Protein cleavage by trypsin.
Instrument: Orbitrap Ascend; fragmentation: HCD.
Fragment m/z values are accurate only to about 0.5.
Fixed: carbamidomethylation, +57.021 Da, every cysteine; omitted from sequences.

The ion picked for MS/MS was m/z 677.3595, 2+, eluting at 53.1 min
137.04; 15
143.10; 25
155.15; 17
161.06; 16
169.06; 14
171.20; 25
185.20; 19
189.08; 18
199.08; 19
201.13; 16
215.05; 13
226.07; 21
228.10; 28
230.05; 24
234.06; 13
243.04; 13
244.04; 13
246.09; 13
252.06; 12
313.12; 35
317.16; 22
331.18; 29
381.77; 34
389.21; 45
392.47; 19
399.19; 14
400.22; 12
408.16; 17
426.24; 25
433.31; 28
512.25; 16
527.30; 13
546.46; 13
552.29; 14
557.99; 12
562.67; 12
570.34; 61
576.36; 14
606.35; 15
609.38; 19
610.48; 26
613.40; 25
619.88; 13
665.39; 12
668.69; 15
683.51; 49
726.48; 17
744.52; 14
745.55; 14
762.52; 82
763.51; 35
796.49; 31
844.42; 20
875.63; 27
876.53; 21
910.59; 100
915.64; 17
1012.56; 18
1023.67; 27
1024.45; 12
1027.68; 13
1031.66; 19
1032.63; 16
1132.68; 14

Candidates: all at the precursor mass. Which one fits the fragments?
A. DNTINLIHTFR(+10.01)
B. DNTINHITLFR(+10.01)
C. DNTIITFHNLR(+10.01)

Option A: DNTINLIHTFR(+10.01). b and y ions with a match: 14 for A, 12 for B and 9 for C.

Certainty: 99%
Matched peaks:
910.59  y7
570.34  y4
683.51  y5
313.12  b3-H2O
796.49  y6
331.18  b3
433.31  y3
1023.67  y8
426.24  b4-H2O
230.05  b2
185.20  y1
668.69  precursor-H2O^2+
619.88  y10^2+
665.39  y5-H2O